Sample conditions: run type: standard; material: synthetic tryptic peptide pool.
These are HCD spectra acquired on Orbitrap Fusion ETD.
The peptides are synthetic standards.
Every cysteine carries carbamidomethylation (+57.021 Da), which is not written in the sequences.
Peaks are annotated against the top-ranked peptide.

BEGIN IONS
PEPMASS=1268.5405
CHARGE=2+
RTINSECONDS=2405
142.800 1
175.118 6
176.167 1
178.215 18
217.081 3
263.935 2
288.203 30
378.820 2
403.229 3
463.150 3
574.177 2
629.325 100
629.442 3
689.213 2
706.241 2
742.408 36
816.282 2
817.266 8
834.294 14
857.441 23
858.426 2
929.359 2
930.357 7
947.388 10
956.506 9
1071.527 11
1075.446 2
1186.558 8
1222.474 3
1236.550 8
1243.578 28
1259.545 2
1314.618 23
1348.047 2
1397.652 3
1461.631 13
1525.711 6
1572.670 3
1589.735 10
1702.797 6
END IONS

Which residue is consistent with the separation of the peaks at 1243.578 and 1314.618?
A gap of 71.040 fits alanine (A), residue mass 71.037.

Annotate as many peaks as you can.
175.118 → y1
217.081 → b2
288.203 → y2
403.229 → y3
463.150 → b4
574.177 → b5-18
629.325 → y5
689.213 → b6-17
706.241 → b6
742.408 → y6
816.282 → b7-18
817.266 → b7-17
834.294 → b7
857.441 → y7
929.359 → b8-18
930.357 → b8-17
947.388 → b8
956.506 → y8
1071.527 → y9
1075.446 → b9
1186.558 → y10
1222.474 → b10
1236.550 → p-64^2
1243.578 → y11
1259.545 → p-18^2
1314.618 → y12
1397.652 → y13-64
1525.711 → y14-64
1572.670 → y14-17
1589.735 → y14
1702.797 → y15

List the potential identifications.
SEMDENQIQM(+15.99)AGDDVDLPEDLR
How sure: almost certain, 99%
Runners-up: none

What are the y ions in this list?
y1, y2, y3, y5, y6, y7, y8, y9, y10, y11, y12, y14 and y15.

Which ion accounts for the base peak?
At m/z 629.325 the ion is y5, which denotes the last 5 residues (PEDLR), charge 1+.

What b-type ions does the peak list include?
b2, b4, b6, b7, b8, b9 and b10.